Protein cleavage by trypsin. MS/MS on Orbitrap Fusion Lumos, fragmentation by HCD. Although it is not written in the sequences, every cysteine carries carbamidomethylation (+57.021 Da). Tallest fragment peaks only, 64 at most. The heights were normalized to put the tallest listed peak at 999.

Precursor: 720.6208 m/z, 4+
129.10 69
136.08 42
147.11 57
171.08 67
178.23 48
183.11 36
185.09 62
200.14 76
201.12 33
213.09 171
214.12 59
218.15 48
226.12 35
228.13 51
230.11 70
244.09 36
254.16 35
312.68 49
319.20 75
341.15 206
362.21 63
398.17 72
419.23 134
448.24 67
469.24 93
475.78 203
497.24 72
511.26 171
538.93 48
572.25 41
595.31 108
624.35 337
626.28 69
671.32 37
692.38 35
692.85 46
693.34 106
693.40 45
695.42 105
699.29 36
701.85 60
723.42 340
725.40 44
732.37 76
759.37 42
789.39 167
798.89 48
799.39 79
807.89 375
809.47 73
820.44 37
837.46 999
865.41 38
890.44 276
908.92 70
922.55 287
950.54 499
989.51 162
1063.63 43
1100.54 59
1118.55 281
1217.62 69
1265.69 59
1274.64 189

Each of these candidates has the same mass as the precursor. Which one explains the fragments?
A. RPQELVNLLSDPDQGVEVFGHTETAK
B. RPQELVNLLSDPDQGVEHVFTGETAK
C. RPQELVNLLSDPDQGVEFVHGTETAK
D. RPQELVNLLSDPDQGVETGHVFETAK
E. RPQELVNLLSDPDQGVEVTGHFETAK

Choice E, RPQELVNLLSDPDQGVEVTGHFETAK.

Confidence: confident, 99%
What each peak is: 837.46: b7 | 950.54: b8 | 807.89: y15++ | 723.42: b6 | 624.35: b5 | 922.55: a8 | 1118.55: y10 | 890.44: y8 | 341.15: int(PDQ) | 475.78: b8++ | 1274.64: y12 | 511.26: b4 | 213.09: int(DP) | 789.39: y7 | 989.51: y9 | 419.23: b7++ | 595.31: y5 | 693.34: y13-NH3++ | 695.42: a6 | 799.39: y15-NH3++ | 200.14: y2-H2O | 732.37: y6 | 319.20: y3 | 809.47: a7 | 497.24: int(PDQGV) | 398.17: int(PDQG) | 908.92: y17++ | 129.10: y1-H2O | 626.28: int(PDQGVE) | 1217.62: y11 | 448.24: y4 | 362.21: b6++ | 185.09: int(DP-CO) | 701.85: y13++ | 1265.69: b11 | 1100.54: y10-H2O | 214.12: int(VN) | 147.11: y1 | 228.13: int(NL) | 312.68: b5++ | 218.15: y2 | 538.93: y15+++ | 798.89: y15-H2O++ | 692.85: y13-H2O++ | 1063.63: b9 | 759.37: y14++ | 865.41: y16++ | 820.44: b7-NH3 | 244.09: int(DQ) | 226.12: int(PQ) | 254.16: b2 | 201.12: y2-NH3